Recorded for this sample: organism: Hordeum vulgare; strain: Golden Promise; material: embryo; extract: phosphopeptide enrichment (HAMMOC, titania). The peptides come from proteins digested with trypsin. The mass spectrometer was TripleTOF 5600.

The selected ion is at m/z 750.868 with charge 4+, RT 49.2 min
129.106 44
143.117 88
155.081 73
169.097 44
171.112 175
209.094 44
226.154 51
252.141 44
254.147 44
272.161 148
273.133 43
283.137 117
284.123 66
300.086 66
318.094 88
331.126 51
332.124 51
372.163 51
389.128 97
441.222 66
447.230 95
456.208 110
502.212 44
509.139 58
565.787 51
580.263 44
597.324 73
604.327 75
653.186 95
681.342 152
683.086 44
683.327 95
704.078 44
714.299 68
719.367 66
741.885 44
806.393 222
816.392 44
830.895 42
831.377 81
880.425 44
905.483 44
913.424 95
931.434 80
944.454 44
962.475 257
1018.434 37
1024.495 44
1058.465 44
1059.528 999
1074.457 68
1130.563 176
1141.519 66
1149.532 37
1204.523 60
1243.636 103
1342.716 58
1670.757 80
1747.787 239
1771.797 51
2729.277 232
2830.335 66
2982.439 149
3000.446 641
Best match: VATPANWKPGEC(gsh)VVIAPGVSDEEAKK
Probability: 0.35
Could also be: none in contention
Observed mass: 2999.443 Da
Fragment assignments:
129.106 44 unassigned
143.117 88 a2
155.081 73 internal-PG
169.097 44 internal-PA
171.112 175 b2
209.094 44 unassigned
226.154 51 internal-KP
252.141 44 unassigned
254.147 44 b3-H2O
272.161 148 b3
273.133 43 unassigned
283.137 117 internal-PAN
284.123 66 internal-PGE
300.086 66 unassigned
318.094 88 unassigned
331.126 51 unassigned
332.124 51 unassigned
372.163 51 internal-ANW
389.128 97 unassigned
441.222 66 unassigned
447.230 95 unassigned
456.208 110 internal-PGVSD
502.212 44 unassigned
509.139 58 unassigned
565.787 51 y11^2
580.263 44 unassigned
597.324 73 unassigned
604.327 75 y5
653.186 95 unassigned
681.342 152 unassigned
683.086 44 unassigned
683.327 95 unassigned
704.078 44 unassigned
714.299 68 unassigned
719.367 66 unassigned
741.885 44 unassigned
806.393 222 y7
816.392 44 y20^3
830.895 42 unassigned
831.377 81 unassigned
880.425 44 unassigned
905.483 44 unassigned
913.424 95 unassigned
931.434 80 unassigned
944.454 44 y9-H2O
962.475 257 y9
1018.434 37 unassigned
1024.495 44 unassigned
1058.465 44 unassigned
1059.528 999 y10
1074.457 68 unassigned
1130.563 176 y11
1141.519 66 unassigned
1149.532 37 unassigned
1204.523 60 unassigned
1243.636 103 y12
1342.716 58 y13
1670.757 80 unassigned
1747.787 239 unassigned
1771.797 51 unassigned
2729.277 232 y23
2830.335 66 y24
2982.439 149 unassigned
3000.446 641 prec